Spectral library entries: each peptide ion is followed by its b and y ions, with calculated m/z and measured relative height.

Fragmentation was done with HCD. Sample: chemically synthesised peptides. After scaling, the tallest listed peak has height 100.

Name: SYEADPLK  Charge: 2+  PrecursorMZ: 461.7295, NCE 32
147.113 15 y1
251.103 21 b2
260.197 8 y2
357.250 100 y3
380.145 3 b3
418.213 2 y7²⁺
451.182 1 b4
472.277 9 y4
543.314 30 y5
672.356 94 y6
835.420 6 y7

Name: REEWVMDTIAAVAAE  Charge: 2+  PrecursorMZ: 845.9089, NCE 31
148.060 26 y1
219.098 22 y2
290.135 9 y3
389.203 5 y4
415.194 4 b3
460.240 2 y5
473.708 4 b7²⁺
524.232 40 b8²⁺
580.774 47 b9²⁺
601.273 2 b4
616.292 100 b10²⁺
651.811 35 b11²⁺
700.341 16 b5
701.345 9 b12²⁺
831.382 10 b6
946.409 13 b7
1047.456 31 b8
1160.541 14 b9
1231.578 15 b10
1302.615 40 b11
1401.683 14 b12
1472.720 4 b13

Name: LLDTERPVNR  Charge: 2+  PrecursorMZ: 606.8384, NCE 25
175.119 24 y1
227.175 11 b2
289.162 2 y2
321.196 31 y5²⁺
342.202 4 b3
385.717 2 y6²⁺
436.241 100 y7²⁺
443.250 3 b4
485.283 18 y4
493.754 11 y8²⁺
550.296 3 y9²⁺
572.293 4 b5
641.384 7 y5
728.394 14 b6
924.515 2 b8
1038.558 19 b9

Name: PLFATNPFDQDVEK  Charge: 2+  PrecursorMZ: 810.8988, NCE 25
147.113 9 y1
211.144 72 b2
276.155 13 y2
358.213 46 b3
375.224 9 y3
429.250 33 b4
489.232 3 y8²⁺
490.251 8 y4
530.297 21 b5
546.254 1 y9²⁺
596.778 2 y10²⁺
618.309 18 y5
632.296 1 y11²⁺
644.340 30 b6
705.830 16 y12²⁺
733.336 8 y6
741.393 2 b7
762.372 4 y13²⁺
880.405 6 y7
888.461 2 b8
977.457 100 y8
1003.488 5 b9
1091.500 31 y9
1131.547 1 b10
1192.548 32 y10
1246.574 5 b11
1263.585 25 y11
1345.642 3 b12
1410.654 35 y12
1474.685 2 b13
1523.738 4 y13

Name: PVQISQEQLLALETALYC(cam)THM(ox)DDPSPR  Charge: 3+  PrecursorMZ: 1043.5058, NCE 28
175.119 4 y1
197.128 16 b2
272.172 4 y2
325.187 75 b3
438.271 23 b4
456.257 100 y4
485.706 2 y8²⁺
525.303 9 b5
571.283 7 y5
616.245 2 y10²⁺
653.362 5 b6
697.777 5 y11²⁺
754.319 2 y12²⁺
782.404 6 b7
833.346 4 y7
840.361 5 y14²⁺
904.883 7 y15²⁺
910.463 7 b8
961.425 11 y16²⁺
970.405 4 y8
996.943 13 y17²⁺
1023.547 8 b9
1053.485 9 y18²⁺
1071.452 3 y9
1110.027 8 y19²⁺
1136.631 6 b10
1174.057 8 y20²⁺
1207.668 6 b11
1231.483 7 y10
1238.578 10 y21²⁺
1302.607 6 y22²⁺
1337.130 8 b23²⁺
1346.123 30 y23²⁺
1394.546 9 y11
1402.665 14 y24²⁺
1466.694 6 y25²⁺
1507.630 4 y12
1679.715 2 y14